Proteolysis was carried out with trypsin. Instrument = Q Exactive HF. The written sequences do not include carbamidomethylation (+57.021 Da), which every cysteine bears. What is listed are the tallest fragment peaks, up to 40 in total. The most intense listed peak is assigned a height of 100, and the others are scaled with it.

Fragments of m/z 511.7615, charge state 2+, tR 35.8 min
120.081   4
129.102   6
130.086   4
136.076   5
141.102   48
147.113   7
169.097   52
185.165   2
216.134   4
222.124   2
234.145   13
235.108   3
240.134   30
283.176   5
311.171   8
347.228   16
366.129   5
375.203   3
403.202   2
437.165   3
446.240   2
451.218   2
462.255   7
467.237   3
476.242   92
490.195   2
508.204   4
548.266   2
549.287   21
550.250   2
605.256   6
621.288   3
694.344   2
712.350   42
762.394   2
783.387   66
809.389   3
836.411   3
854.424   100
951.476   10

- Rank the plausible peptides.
  APAAYSDLSK - 0.99

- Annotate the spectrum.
  129.102 = y1-H2O; 130.086 = y1-NH3; 136.076 = immonium Y; 141.102 = a2; 147.113 = y1; 169.097 = b2; 216.134 = y2-H2O; 222.124 = b3-H2O; 234.145 = y2; 235.108 = int AY; 240.134 = b3; 283.176 = a4; 311.171 = b4; 347.228 = y3; 366.129 = int YSD; 437.165 = int AYSD; 462.255 = y4; 467.237 = y9-H2O++; 476.242 = y9++; 549.287 = y5; 605.256 = int PAAYSD; 694.344 = y6-H2O; 712.350 = y6; 783.387 = y7; 836.411 = y8-H2O; 854.424 = y8; 951.476 = y9

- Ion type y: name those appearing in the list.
  y1, y2, y3, y4, y5, y6, y7, y8 and y9.

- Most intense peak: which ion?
  The annotation at m/z 854.424 is y8, which stands for the last 8 residues (AAYSDLSK), charge 1+.